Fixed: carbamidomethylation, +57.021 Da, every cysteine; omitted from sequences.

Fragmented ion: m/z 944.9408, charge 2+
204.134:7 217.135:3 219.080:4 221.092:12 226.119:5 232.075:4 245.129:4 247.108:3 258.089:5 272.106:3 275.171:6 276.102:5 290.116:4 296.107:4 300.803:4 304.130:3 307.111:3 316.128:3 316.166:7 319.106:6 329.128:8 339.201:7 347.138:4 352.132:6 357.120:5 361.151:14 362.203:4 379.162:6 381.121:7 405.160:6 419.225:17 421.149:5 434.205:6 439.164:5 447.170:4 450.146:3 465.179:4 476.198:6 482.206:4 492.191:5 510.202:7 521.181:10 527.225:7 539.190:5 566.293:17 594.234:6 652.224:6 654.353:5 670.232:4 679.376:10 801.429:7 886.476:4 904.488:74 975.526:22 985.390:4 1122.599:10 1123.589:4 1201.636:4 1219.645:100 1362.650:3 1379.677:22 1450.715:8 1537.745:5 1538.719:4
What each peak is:
- y2, 204.134
- y3, 275.171
- y4, 362.203
- y5, 419.225
- y6, 566.293
- y7, 679.376
- y9, 904.488
- y10, 975.526
- y11, 1122.599
- y12, 1219.645
- y13, 1379.677
- y14, 1450.715
- y15, 1537.745
- b2, 221.092
- b3, 352.132
- b4, 439.164
- b5, 510.202
- b6, 670.232
- b9, 985.390
- y9-H2O, 886.476
- y12-H2O, 1201.636
- y13-NH3, 1362.650
- b4-H2O, 421.149
- b5-H2O, 492.191
- b6-H2O, 652.224
- a5, 482.206
- internal PF-CO, 217.135
- internal MS, 219.080
- internal PQ, 226.119
- internal AC, 232.075
- internal PF, 245.129
- internal CP, 258.089
- internal MSA-H2O, 272.106
- internal GMS, 276.102
- internal MSA, 290.116
- internal PFA, 316.166
- internal SAC, 319.106
- internal ACP, 329.128
- internal PQL, 339.201
- internal GMSA, 347.138
- internal CPF, 405.160
- internal MSAC, 450.146
- internal ACPF, 476.198
Hits:
#1 YGMSACPFAPQLFGSAGK	very strong, 99%
Modifications: only the fixed ones
Precursor mass error: +1.2 ppm
Explained intensity: 80%
Bonds covered: 14 of 17
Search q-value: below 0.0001
Measured neutral mass: 1887.867 Da

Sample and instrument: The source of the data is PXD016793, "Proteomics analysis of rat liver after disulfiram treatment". Species sampled: Rattus norvegicus. The sample: strain: Sprague-Dawley; material: liver; treatment: none (standard diet alone); dose: 0 mg/kg body weight; medium: standard diet; time: 12 weeks. Proteins were subjected to digestion with trypsin. The peptide ions were fragmented by HCD; the mass spectrometer was Q Exactive.